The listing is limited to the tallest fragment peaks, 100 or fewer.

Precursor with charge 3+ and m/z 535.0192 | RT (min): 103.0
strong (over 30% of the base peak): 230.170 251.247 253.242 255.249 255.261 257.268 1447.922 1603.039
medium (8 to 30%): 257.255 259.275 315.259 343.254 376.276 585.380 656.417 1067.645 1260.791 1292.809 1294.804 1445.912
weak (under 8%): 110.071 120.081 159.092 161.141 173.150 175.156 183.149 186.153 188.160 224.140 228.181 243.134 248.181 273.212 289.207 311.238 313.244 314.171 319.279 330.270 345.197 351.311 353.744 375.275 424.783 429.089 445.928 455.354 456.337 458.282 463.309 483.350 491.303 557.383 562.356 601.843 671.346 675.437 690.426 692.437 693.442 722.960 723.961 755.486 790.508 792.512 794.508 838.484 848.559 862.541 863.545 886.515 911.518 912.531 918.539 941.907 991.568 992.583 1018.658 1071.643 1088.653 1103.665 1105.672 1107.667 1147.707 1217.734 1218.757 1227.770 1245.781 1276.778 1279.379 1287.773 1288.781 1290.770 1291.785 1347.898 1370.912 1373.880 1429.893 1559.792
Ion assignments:
ion	m/z
whole tag	230.17
p+	1603.04
y1+	376.28
y7+	1260.79
a1+	315.26
b1+	343.25
b3+	585.38
b4+	656.42
y5+	1018.66
y2+	491.30
b5+	755.49
y6+	1147.71
b2+	456.34
b7+	1227.77
y3++	424.78
a3+	557.38
y3+	848.56
Best match: [TMT6plex]-ILEAVK[TMT6plex]DK[TMT6plex], probable, 90%
Mods: a TMT 6/10/11-plex tag on the N-terminus, a TMT 6/10/11-plex tag on K6 and a TMT 6/10/11-plex tag on K8
Bonds covered: 7 of 7
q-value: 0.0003
Neutral mass: 1602.036 Da
Residues whose order the peaks leave open: none

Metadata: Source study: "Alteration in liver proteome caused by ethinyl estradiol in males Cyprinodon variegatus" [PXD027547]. Derived from Cyprinodon variegatus. Conditions of this sample: run type: fraction series; material: liver; sex: male; TMT mix: 5 ethinyl estradiol 100 ng/L pools and 5 solvent control (DMSO) pools; time: 7 days exposure. Peptides were generated by digestion with trypsin. Run on LTQ Orbitrap Elite.